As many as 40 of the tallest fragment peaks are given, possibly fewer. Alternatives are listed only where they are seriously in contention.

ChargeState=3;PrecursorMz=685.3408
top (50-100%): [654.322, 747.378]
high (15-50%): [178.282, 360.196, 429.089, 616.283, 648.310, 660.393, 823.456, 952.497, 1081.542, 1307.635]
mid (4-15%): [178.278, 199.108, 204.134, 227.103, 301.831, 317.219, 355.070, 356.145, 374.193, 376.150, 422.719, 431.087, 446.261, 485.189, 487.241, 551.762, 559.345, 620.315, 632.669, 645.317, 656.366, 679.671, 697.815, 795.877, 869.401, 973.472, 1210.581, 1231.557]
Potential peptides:
1) SFRQEVPEEEYTIELGK | 0.99
Theoretical neutral mass: 2053.0004 Da; Error: +0.1 ppm; Cleavages seen: 11 of 16; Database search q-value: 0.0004; Taxon: Bacillus subtilis; Measured neutral mass: 2053.001 Da
Peak annotations: y11^2 (654.322), b6 (747.378), y7 (823.456), b5 (648.310), y6 (660.393), y11 (1307.635), y9 (1081.542), b10^2 (616.283), y8 (952.497), internal-PEE (356.145), b9^2 (551.762), internal-PEEE (485.189), b8 (973.472), b8^2 (487.241), y5 (559.345), p-NH3^3 (679.671), b6^2 (374.193), y11-H2O^2 (645.317), b7^2 (422.719), y10 (1210.581), y4 (446.261), b11^2 (697.815), y2 (204.134), internal-PE (227.103), b13-H2O^2 (795.877), b14^2 (869.401), b10 (1231.557), y3 (317.219), a5 (620.315), internal-PE-CO (199.108)

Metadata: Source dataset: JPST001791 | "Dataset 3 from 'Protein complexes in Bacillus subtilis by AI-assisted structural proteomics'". The sample originates from Bacillus subtilis subsp. subtilis str. 168. Conditions of this sample: strain: 168; material: cells, soluble proteome; treatment: in-cell crosslinking with DSSO; extract: crosslinked peptides enriched by cation exchange and size exclusion chromatography. Protease for the digest: trypsin. Tandem mass spectra were obtained on Orbitrap Fusion Lumos.